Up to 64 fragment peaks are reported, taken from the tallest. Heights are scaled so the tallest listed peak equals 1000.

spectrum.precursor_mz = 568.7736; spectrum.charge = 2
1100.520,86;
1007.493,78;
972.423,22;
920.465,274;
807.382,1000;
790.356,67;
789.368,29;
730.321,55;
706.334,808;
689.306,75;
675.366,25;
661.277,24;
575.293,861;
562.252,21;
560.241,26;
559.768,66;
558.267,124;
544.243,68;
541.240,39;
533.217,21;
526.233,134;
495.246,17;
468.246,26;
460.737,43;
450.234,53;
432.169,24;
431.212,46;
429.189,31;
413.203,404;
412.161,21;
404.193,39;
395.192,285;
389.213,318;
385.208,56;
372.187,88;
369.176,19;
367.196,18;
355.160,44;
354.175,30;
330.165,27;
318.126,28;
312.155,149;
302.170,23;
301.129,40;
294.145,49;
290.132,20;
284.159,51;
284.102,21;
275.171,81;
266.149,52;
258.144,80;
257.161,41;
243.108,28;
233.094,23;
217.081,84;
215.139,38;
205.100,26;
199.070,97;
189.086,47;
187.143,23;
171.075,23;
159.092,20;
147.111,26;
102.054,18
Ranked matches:
1) ESLTMWNQK - 99%
Mass error: -0.5 ppm; Matched intensity: 88%; Backbone bonds with an ion: 8 of 8; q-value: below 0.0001; Source protein: A-kinase anchoring protein 4 (AKAP4, A0A286ZWH7); Observed mass: 1135.533 Da
Peak labels:
m/z 102.054: a1
m/z 147.111: y1
m/z 159.092: imm W
m/z 187.143: internal LT-CO
m/z 189.086: a2
m/z 199.070: b2-H2O
m/z 205.100: internal TM-CO
m/z 215.139: internal LT
m/z 217.081: b2
m/z 233.094: internal TM
m/z 243.108: internal NQ
m/z 257.161: y2-H2O
m/z 258.144: y2-NH3
m/z 275.171: y2
m/z 290.132: internal MW-CO
m/z 301.129: internal WN
m/z 302.170: a3
m/z 312.155: b3-H2O
m/z 318.126: internal MW
m/z 330.165: b3
m/z 372.187: y3-NH3
m/z 389.213: y3
m/z 395.192: y6-H2O(2+)
m/z 404.193: y6(2+)
m/z 413.203: b4-H2O
m/z 429.189: internal WNQ
m/z 431.212: b4
m/z 432.169: internal MWN
m/z 460.737: y7(2+)
m/z 495.246: y8-H2O(2+)
m/z 533.217: internal TMWN
m/z 544.243: b5-H2O
m/z 558.267: y4-NH3
m/z 559.768: precursor-H2O(2+)
m/z 562.252: b5
m/z 575.293: y4
m/z 689.306: y5-NH3
m/z 706.334: y5
m/z 730.321: b6-H2O
m/z 789.368: y6-H2O
m/z 790.356: y6-NH3
m/z 807.382: y6
m/z 920.465: y7
m/z 972.423: b8-H2O
m/z 1007.493: y8

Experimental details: Sample: Sus scrofa domesticus. Cleavage enzyme: trypsin. Tandem mass spectra were obtained on TripleTOF 5600.